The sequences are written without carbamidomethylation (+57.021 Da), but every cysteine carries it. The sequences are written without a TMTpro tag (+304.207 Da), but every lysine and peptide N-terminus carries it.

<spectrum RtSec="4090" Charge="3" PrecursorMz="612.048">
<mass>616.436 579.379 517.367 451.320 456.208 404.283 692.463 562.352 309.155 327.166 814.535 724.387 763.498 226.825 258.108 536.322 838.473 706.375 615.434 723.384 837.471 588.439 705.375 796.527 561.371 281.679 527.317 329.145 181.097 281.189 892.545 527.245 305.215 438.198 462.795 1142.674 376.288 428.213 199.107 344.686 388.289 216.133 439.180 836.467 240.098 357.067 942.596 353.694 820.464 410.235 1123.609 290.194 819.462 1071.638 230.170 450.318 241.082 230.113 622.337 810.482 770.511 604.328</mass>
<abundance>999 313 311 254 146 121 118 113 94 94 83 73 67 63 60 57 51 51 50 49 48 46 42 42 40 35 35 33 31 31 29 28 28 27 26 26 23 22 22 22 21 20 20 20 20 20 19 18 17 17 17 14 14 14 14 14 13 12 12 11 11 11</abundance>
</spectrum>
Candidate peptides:
* VLVPTQEAIQK [99%]
Theoretical neutral mass: 1833.1221 Da | Share of listed intensity explained: 78% | Cleavages seen: 9 of 10 | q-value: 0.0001 | Residues whose order the peaks leave open: P4-T5
Matched peaks: 181.097 is int(PT-18); 199.107 is int(PT); 230.113 is int(TQ); 240.098 is int(QE-18); 258.108 is int(QE); 281.679 is y2-17^2; 290.194 is y2^2; 305.215 is whole tag; 309.155 is int(PTQ-18); 327.166 is int(PTQ); 329.145 is int(QEA); 376.288 is a1; 404.283 is b1; 451.320 is y1; 456.208 is int(PTQE); 517.367 is b2; 527.245 is int(PTQEA); 561.371 is y2-18; 562.352 is y2-17; 579.379 is y2; 588.439 is a3; 616.436 is b3; 692.463 is y3; 763.498 is y4; 796.527 is b5-18; 814.535 is b5; 892.545 is y5; 942.596 is b6; 1071.638 is b7; 1142.674 is b8

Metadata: Proteolysis: trypsin. MS instrument: Orbitrap Fusion Lumos.